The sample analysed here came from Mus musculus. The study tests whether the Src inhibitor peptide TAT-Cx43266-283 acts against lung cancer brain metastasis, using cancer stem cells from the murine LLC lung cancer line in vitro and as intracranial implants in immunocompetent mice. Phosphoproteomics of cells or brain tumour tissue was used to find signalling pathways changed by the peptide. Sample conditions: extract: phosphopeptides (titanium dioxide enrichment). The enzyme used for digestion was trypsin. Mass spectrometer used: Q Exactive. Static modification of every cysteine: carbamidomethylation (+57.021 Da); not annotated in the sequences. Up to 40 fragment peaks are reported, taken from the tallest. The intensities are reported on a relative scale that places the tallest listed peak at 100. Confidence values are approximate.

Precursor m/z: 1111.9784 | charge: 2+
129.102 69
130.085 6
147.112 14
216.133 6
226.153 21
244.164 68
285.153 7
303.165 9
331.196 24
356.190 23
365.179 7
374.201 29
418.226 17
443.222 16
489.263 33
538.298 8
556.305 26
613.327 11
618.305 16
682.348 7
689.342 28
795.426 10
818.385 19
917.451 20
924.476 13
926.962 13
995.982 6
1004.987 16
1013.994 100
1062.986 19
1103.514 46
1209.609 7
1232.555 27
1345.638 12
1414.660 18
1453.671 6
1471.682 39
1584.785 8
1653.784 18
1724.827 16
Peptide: SSKAS(ph)LGS(ph)LEGEVEAEASSPK
Confidence: 98%
Monoisotopic mass: 2221.9393 Da | Error: +1.3 ppm | Bonds covered: 14 of 20 | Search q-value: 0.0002 | Species: Mus musculus | Observed mass: 2221.942 Da | Order taken from the database: S1-K3, S5-S8, G11-E12
Ions assigned: [(129.102, "y1-H2O"), (244.164, "y2"), (1103.514, "y11"), (1471.682, "y15-H3PO4"), (489.263, "y5"), (374.201, "b4"), (689.342, "y7"), (1232.555, "y12"), (556.305, "b6-H3PO4"), (331.196, "y3"), (356.190, "b4-H2O"), (226.153, "y2-H2O"), (917.451, "y9"), (1062.986, "prec-H3PO4^2+"), (818.385, "y8"), (1414.660, "y14-H3PO4"), (418.226, "y4"), (443.222, "b5-H3PO4"), (618.305, "y6"), (147.112, "y1"), (1345.638, "y13"), (613.327, "b7-H3PO4"), (303.165, "b3"), (285.153, "b3-H2O"), (216.133, "internal SK"), (130.085, "y1-NH3")]